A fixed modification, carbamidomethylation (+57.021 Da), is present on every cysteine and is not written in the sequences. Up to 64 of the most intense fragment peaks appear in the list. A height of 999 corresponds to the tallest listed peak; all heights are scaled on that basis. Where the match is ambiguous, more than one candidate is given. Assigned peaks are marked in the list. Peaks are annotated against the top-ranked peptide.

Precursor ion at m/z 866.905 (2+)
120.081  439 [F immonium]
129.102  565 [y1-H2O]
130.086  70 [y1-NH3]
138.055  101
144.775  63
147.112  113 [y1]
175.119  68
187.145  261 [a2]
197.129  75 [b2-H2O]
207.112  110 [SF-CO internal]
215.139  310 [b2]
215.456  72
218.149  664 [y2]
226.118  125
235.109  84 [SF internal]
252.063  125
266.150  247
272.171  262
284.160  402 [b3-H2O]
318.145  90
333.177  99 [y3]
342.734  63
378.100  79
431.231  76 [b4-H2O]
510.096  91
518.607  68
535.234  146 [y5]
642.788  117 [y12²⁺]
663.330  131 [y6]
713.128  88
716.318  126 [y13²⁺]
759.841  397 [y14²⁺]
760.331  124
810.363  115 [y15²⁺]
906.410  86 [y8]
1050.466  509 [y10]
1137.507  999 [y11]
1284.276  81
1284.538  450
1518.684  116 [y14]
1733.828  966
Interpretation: ITSFFSGSNEKSDDAK (secure)
Molecular formula: C74H113N19O29
Cleavages seen: 12 of 15
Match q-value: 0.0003
Organism: Nematostella vectensis
Precursor neutral mass: 1731.795 Da

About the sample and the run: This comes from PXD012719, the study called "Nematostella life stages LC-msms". The sample was prepared from Nematostella vectensis. Proteolytic enzyme: trypsin. The instrument used was Q Exactive. Note that fragments of known charge are reported as if singly charged.